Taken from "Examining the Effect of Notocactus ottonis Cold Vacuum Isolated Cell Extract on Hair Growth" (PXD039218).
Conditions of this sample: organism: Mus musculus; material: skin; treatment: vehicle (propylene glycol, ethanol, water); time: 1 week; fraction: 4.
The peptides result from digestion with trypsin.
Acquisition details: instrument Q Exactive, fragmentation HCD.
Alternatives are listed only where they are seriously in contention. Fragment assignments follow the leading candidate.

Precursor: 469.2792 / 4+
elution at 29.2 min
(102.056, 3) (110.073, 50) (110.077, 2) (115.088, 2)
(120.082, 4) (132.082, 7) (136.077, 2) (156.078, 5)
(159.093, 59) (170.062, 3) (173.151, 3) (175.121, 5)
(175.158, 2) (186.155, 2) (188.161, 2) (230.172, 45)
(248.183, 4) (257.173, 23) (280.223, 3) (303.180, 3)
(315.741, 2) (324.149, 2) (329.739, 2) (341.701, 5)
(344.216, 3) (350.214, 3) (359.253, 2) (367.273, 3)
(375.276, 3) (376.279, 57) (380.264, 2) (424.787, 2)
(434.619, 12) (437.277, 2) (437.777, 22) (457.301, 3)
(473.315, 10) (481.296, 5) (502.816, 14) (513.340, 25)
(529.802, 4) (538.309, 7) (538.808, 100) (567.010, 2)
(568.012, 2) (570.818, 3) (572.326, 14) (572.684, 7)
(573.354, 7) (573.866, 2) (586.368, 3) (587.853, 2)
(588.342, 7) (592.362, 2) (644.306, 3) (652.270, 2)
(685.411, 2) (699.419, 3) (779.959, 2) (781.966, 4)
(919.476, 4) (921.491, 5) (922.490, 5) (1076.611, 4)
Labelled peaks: 376.279 (y1 +K(+229.16)), 513.340 (y2 +H), 257.173 (y2²⁺), 699.419 (y3 +W), 350.214 (y3²⁺), 329.739 (b2²⁺ +(+229.16)-K(+229.16)A), 380.264 (b3²⁺ +T), 437.777 (b4²⁺ +D), 481.296 (b5²⁺ +S), 1076.611 (b6 +D), 538.808 (b6²⁺), 588.342 (b7²⁺ +V), 359.253 (y1-NH3), 341.701 (y3-NH3²⁺), 529.802 (b6-H2O²⁺), 324.149 (int(WH)), 110.073 (imm H), 159.093 (imm W), 230.172 (intact tag)
Match: (+229.16)-K(+229.16)ATDSDVWHK(+229.16)
Match confidence: very strong
Next best: none found
Modifications: a TMT 6/10/11-plex tag on the N-terminus, a TMT 6/10/11-plex tag on K1 and a TMT 6/10/11-plex tag on K10
Calculated monoisotopic mass: 1873.0666 Da
Error: +11.2 ppm
Matched intensity: 70%
Backbone bonds with an ion: 8 of 9
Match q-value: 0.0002
Protein match: Titin (Ttn, A2ASS6)
Protein positions: 15612-15621